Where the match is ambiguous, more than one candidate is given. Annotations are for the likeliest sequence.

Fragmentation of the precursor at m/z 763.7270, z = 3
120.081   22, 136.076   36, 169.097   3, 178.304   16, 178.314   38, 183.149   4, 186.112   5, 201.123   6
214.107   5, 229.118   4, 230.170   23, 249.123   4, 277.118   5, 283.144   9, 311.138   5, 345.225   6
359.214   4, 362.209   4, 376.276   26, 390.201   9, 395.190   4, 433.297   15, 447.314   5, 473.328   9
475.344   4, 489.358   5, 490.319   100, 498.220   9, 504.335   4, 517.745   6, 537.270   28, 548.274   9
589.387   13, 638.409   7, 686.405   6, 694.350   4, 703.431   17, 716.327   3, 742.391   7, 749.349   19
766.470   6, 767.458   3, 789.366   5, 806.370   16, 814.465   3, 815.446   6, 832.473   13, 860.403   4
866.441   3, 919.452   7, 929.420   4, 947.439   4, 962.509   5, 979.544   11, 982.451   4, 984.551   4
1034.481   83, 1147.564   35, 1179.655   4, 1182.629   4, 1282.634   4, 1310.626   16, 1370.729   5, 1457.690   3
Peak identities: 376.276 y1 +K(+229.16); 433.297 y2 +G; 490.319 y3 +G; 589.387 y4 +V; 703.431 y5 +N; 832.473 y6 +E; 979.544 y7 +F; 390.201 b1 +(+229.16)-C(+57.02); 537.270 b2 +F; 749.349 b4 +PN(+0.98); 806.370 b5 +G; 919.452 b6 +I; 1034.481 b7 +D; 1147.564 b8 +I; 1310.626 b9 +Y; 1457.690 b10 +F; 686.405 y5-17; 814.465 y6-18; 815.446 y6-17; 962.509 y7-17; 362.209 a1; 1282.634 a9; 201.123 internal-ID-28; 229.118 internal-ID; 249.123 internal-FE-28; 277.118 internal-FE; 283.144 internal-YF-28; 311.138 internal-YF; 498.220 internal-PN(+0.98)GID; 120.081 Imm-F; 136.076 Imm-Y; 230.170 tag ion
Plausible peptides: {"(+229.16)-C(+57.02)FPN(+0.98)GIDIYFENVGGK(+229.16)": 0.98}
PTMs: a TMT 6/10/11-plex tag on the N-terminus, carbamidomethylation on C1, deamidation on N4 and a TMT 6/10/11-plex tag on K16 | Precursor error: +1.7 ppm | Intensity explained: 74% | Bond coverage: 14 of 15 | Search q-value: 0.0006 | Neutral mass: 2288.159 Da | Residues the ladder does not order: P3-N4

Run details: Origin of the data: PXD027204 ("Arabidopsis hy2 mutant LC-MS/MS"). Sampled organism(s): Arabidopsis thaliana. Sample details: strain: Col-4; material: seedlings; genotype: wild type; medium: half-strength Murashige and Skoog, 1% sucrose, agar; fraction: 5. Proteins were proteolysed with trypsin. Instrument: Orbitrap Fusion Lumos; fragmentation: HCD.